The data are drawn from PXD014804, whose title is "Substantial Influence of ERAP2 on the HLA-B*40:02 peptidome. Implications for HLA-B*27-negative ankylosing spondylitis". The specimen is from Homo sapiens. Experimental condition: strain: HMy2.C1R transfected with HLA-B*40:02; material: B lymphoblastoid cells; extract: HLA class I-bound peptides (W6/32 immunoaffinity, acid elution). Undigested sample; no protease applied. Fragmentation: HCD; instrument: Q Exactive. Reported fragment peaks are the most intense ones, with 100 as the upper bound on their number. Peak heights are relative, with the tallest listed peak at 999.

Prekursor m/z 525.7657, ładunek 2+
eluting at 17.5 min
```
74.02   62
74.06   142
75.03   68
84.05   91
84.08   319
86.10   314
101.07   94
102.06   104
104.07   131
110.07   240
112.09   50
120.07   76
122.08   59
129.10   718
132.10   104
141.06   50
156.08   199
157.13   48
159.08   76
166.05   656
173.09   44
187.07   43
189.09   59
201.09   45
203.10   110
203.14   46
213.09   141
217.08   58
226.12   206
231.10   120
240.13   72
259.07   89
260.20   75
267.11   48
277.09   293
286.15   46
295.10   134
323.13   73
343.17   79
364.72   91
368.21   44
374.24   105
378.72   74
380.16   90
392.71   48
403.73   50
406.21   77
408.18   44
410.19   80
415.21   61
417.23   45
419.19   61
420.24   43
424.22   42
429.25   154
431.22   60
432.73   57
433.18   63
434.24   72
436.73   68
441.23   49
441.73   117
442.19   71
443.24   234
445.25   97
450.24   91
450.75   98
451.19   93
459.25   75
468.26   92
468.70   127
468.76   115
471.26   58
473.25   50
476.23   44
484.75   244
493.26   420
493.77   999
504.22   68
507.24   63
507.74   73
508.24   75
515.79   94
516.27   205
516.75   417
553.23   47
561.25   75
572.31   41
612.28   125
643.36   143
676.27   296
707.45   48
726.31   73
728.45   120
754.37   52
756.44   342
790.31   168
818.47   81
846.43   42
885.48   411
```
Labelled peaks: y1 +M[+15.9949] 166.05, y2 +E 295.10, y3 +L 408.18, y7 2+ 432.73, b2 +GE 187.07, b3 +R 343.17, b4 +K 471.26, b5 +T 572.31, b6 +A 643.36, b7 +L 756.44, b7 2+ 378.72, b8 +E 885.48, b8 2+ 443.24, y2-CH4SO 231.10, y2-H2O 277.09, y7-H2O 846.43, y7-NH3 2+ 424.22, b8-H2O 2+ 434.24, a2 159.08, parent-CH4SO 2+ 493.77, immonium T 74.06, immonium E-H2O 84.05, immonium K-NH3 84.08, immonium L/I 86.10, immonium E 102.06, immonium R-NH3 112.09
Putative IDs:
1) GERKTALEM[+15.9949] [98%]
Molecular formula: C42H75N13O16S
Theoretical neutral mass: 1049.5175 Da
Cleavages seen: 7 of 8
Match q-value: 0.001
Taxon: Homo sapiens
Neutral mass: 1049.517 Da
Residues whose order the peaks leave open: G1-E2
Another precursor seems to contribute: REM[+15.9949]AGDNKL (2+), giving y1 132.10, y2 260.20, b2 286.15, y3 374.24, b4 504.22, b5 561.25, b6 676.27, b7 790.31